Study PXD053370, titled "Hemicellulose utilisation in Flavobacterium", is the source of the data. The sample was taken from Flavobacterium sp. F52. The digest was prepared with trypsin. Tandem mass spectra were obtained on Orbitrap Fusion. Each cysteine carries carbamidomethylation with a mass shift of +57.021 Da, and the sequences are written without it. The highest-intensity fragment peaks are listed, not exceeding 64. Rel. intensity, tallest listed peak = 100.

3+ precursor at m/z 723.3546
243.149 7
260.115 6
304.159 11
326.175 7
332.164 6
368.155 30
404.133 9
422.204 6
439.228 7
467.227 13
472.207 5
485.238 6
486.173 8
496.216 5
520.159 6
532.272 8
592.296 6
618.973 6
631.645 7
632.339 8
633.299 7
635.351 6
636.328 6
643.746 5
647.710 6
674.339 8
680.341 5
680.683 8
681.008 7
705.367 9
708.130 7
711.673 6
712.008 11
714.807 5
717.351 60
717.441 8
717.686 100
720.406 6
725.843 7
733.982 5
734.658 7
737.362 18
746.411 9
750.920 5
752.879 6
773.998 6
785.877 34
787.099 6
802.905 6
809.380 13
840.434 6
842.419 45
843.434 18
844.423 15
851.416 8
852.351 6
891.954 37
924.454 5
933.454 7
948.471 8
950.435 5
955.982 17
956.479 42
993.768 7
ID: EQQVLGGKFDKENYVEER, probability 90%
PTMs: none | Formula: C94H146N26O33 | Calculated monoisotopic mass: 2167.0546 Da | Mass error: -5.8 ppm | Intensity explained: 51% | Cleavages seen: 8 of 17 | Residues the ladder does not order: E1-Q2, G6-E12, V15-E16, E17-R18
Marked peaks: 304.159 [y2], 368.155 [b3-H2O], 467.227 [b4-H2O], 485.238 [b4], 532.272 [y4], 680.341 [b12^2], 717.351 [precursor-H2O^3], 717.686 [precursor-NH3^3], 737.362 [b13^2], 785.877 [y13^2], 809.380 [y6], 842.419 [y14^2], 891.954 [y15^2], 924.454 [b16-NH3^2], 955.982 [y16^2]